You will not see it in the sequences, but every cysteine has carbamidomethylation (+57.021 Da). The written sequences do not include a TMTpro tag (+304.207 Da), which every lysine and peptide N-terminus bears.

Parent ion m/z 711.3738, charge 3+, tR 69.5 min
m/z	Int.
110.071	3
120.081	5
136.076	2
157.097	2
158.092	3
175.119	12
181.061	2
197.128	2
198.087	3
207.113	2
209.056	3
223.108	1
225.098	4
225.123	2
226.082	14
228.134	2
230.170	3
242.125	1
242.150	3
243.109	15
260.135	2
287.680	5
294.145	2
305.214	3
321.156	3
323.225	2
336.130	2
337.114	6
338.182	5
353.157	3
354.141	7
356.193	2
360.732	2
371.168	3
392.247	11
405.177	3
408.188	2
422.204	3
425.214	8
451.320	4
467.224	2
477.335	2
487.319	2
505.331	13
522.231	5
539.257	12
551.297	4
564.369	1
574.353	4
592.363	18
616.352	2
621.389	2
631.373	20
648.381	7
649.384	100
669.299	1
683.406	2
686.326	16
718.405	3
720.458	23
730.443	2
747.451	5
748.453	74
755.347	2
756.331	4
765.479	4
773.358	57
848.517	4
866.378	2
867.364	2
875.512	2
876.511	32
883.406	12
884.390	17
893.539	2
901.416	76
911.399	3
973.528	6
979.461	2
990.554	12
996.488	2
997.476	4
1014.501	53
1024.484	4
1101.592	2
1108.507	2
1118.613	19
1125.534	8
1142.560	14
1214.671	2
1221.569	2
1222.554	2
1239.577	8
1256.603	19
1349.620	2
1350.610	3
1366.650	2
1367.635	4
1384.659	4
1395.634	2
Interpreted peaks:
120.08	F immonium
136.08	Y immonium
157.10	internal-GV
158.09	y1-17
175.12	y1
228.13	internal-VQ
242.15	internal-QL
243.11	internal-QN
305.21	intact tag
321.16	y2-17
338.18	y2
356.19	internal-NQL
371.17	internal-QNQ
392.25	b1
408.19	y3-17
425.21	y3
477.34	a2
487.32	b2-18
505.33	b2
522.23	y4-17
539.26	y4
564.37	a3
574.35	b3-18
592.36	b3
621.39	a4
631.37	b4-18
649.38	b4
669.30	y5-17
686.33	y5
720.46	a5
730.44	b5-18
748.45	b5
755.35	y6-18
756.33	y6-17
773.36	y6
848.52	a6
876.51	b6
883.41	y7-18
884.39	y7-17
901.42	y7
973.53	b7-17
990.55	b7
996.49	y8-18
997.48	y8-17
1014.50	y8
1101.59	b8-17
1118.61	b8
1125.53	y9-17
1142.56	y9
1214.67	b9-17
1239.58	y10-17
1256.60	y10
1366.65	y11-18
1367.64	y11-17
1384.66	y11
Peptide matches: {"SLSGVQNQLQSFNSYR": "99%"}
Molecular formula: C86[13C]7H147N25[15N]2O30
Calculated monoisotopic mass: 2131.0983 Da
Matched intensity: 85%
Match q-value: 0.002
Source protein: Spectrin beta chain, non-erythrocytic 2 (Sptbn2, Q9QWN8)
Location: 336-351
Taxon: Rattus norvegicus
Observed mass: 2131.100 Da
Specificity: one end was not made by the enzyme

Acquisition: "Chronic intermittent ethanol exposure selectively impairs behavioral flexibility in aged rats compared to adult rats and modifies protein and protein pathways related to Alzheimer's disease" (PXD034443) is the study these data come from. Sample origin: Rattus norvegicus. Sample conditions: material: hippocampus; time: aged (70 weeks old at start); tmt mix: ethanol gavage and water gavage rats; fraction: 9. Digestion of the proteins employed trypsin. The instrument in this experiment was Q Exactive HF.